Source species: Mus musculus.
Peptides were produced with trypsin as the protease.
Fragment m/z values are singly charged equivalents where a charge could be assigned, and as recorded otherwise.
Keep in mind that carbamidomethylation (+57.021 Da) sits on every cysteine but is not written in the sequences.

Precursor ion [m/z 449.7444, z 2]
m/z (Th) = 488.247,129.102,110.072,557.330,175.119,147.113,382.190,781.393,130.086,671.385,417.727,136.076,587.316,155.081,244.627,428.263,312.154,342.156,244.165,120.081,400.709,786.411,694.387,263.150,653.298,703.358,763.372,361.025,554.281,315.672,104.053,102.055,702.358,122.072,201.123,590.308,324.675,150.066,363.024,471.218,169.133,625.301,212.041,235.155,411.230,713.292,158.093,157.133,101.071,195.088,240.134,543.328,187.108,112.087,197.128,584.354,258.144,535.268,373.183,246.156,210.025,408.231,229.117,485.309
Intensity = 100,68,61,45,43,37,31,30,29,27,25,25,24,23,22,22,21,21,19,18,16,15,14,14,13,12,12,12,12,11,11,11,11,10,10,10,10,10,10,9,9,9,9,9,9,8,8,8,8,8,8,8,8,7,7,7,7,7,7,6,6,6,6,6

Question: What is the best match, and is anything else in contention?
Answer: FGHPDVVK (99%)

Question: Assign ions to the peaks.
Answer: y(1)-H2O = 129.102; H immonium = 110.072; y(5) = 557.330; y(1) = 147.113; y(1)-NH3 = 130.086; int. PDV = 312.154; b(3) = 342.156; F immonium = 120.081; y(6) = 694.387; b(6) = 653.298

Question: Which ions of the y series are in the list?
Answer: y1, y5 and y6.

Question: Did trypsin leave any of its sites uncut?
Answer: None present.

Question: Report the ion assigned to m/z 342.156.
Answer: The ion b(3) gives the peak at m/z 342.156; it corresponds to the first 3 residues (FGH), charge 1+.